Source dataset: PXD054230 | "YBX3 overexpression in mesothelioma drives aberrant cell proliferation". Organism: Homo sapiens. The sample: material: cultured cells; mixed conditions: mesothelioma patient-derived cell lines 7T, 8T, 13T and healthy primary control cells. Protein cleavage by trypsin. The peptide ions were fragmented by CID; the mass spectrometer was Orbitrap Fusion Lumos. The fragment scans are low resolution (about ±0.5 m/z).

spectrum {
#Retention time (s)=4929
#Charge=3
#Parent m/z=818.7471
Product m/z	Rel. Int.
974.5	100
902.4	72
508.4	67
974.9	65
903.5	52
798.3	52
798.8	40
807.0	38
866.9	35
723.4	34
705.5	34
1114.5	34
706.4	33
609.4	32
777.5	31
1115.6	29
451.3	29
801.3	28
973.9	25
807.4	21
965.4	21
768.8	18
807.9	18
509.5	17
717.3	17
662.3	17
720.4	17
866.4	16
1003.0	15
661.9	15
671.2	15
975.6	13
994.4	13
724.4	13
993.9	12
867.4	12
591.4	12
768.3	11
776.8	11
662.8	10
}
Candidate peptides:
1. [TMTpro]-EYTGFPDPYDELNTGK[TMTpro] (fairly confident)
Modified residues: a TMTpro tag on the N-terminus and a TMTpro tag on K16 | Precursor mass error: -2.2 ppm | Share of listed intensity explained: 41% | Bond coverage: 6 of 15 | From protein: Myoferlin (MYOF, Q9NZM1) | Neutral mass: 2453.219 Da
Annotation: 451.3 -> y1, 508.4 -> y2, 509.5 -> y2 iso1, 591.4 -> y3-H2O, 609.4 -> y3, 661.9 -> y9-H2O^2, 671.2 -> y9^2, 723.4 -> y4, 724.4 -> y4 iso1, 776.8 -> y11^2, 866.4 -> b12^2, 902.4 -> b5, 903.5 -> b5 iso1, 973.9 -> b14^2, 1114.5 -> b7, 1115.6 -> b7 iso1